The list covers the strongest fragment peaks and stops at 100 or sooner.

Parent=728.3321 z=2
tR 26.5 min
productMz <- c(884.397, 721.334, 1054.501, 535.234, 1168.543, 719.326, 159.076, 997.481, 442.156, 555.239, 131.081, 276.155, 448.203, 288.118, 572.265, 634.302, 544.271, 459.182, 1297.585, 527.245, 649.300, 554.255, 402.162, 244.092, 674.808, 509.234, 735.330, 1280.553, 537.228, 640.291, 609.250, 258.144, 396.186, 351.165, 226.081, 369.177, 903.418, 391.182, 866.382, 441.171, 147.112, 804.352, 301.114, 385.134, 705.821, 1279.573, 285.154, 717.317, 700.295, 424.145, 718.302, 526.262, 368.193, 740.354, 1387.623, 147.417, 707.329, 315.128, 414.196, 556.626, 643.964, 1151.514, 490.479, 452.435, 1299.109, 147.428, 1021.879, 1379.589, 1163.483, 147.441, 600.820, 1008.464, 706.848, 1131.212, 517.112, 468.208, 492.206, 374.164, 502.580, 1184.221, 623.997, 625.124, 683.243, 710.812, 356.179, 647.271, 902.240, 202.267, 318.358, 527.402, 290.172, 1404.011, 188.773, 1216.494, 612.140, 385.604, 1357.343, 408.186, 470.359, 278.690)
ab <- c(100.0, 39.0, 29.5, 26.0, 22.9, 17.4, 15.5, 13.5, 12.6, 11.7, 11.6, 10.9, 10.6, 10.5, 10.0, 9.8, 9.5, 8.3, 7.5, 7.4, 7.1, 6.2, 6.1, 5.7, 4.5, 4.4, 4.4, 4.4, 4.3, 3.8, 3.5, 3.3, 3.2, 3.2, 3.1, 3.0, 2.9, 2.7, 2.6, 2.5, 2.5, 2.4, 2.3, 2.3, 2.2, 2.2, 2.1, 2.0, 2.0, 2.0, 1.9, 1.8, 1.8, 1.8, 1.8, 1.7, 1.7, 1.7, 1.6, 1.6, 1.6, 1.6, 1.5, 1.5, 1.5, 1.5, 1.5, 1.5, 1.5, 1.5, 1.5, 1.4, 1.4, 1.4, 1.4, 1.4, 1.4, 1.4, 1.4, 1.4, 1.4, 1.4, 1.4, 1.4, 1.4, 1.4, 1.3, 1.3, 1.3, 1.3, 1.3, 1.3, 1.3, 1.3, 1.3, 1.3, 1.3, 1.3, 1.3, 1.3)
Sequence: SAENGIYSVSGDEK
Confidence: very high
Modified residues: none | Chemical formula: C60H94N16O26 | Theoretical neutral mass: 1454.6525 Da | Error: -2.0 ppm | Backbone bonds with an ion: 12 of 13
Peak assignments: 131.081 a2 | 147.112 y1 | 159.076 b2 | 226.081 internal EN-H2O | 244.092 internal EN | 258.144 y2-H2O | 276.155 y2 | 285.154 internal NGI | 288.118 b3 | 301.114 internal ENG | 315.128 internal AEN | 374.164 a4 | 385.134 b4-NH3 | 391.182 y3 | 402.162 b4 | 414.196 internal ENGI | 441.171 b5-H2O | 442.156 b5-NH3 | 448.203 y4 | 459.182 b5 | 535.234 y5 | 544.271 a6 | 554.255 b6-H2O | 555.239 b6-NH3 | 572.265 b6 | 634.302 y6 | 640.291 y12-H2O^2 | 649.300 y12^2 | 707.329 a7 | 717.317 b7-H2O | 718.302 b7-NH3 | 719.326 parent-H2O^2 | 721.334 y7 | 735.330 b7 | 804.352 b8-H2O | 866.382 y8-H2O | 884.397 y8 | 903.418 b9-H2O | 997.481 y9 | 1008.464 b10 | 1054.501 y10 | 1151.514 y11-NH3 | 1163.483 b12-NH3 | 1168.543 y11 | 1279.573 y12-H2O | 1280.553 y12-NH3 | 1297.585 y12

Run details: The data were collected using HCD fragmentation. Origin: chemical peptide synthesis.